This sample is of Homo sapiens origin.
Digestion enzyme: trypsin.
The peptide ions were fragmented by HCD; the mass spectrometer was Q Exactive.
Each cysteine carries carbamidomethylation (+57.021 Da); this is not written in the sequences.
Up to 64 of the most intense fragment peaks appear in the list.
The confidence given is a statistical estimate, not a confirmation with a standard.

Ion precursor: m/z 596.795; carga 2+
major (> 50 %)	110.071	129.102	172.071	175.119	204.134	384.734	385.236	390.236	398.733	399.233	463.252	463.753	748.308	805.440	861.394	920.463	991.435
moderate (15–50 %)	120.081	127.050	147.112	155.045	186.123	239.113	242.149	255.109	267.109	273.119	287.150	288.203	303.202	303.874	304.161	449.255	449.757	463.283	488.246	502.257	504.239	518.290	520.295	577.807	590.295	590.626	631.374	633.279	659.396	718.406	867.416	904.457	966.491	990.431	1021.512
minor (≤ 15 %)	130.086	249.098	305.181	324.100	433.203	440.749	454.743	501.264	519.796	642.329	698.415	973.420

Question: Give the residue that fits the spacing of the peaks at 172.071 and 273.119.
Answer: Gap: 101.048 | Match: threonine (T) | Residue mass: 101.048

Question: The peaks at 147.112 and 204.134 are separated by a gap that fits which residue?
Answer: Delta = 57.022; match: glycine (G) (residue mass 57.021).

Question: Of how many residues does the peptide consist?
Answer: The peptide has 12 residues.

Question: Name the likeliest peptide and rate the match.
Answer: GNTDSSLQSVGK
Estimated probability: 99%

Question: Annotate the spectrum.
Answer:
147.112 y1
204.134 y2
303.202 y3
390.236 y4
518.290 y5
631.374 y6
718.406 y7
805.440 y8
920.463 y9
1021.512 y10
172.071 b2
273.119 b3
129.102 y1-H2O
130.086 y1-NH3
186.123 y2-H2O
501.264 y5-NH3
502.257 y10-H2O++
155.045 b2-NH3
255.109 b3-H2O
Likely interfering peptide: FRKVQHELDEAEER (3+, m/z 595.97): y1 175.119, y2 304.161, y3 433.203, y4 504.239, y5 633.279, b5 659.396, y6 748.308, y7 861.394, y8 990.431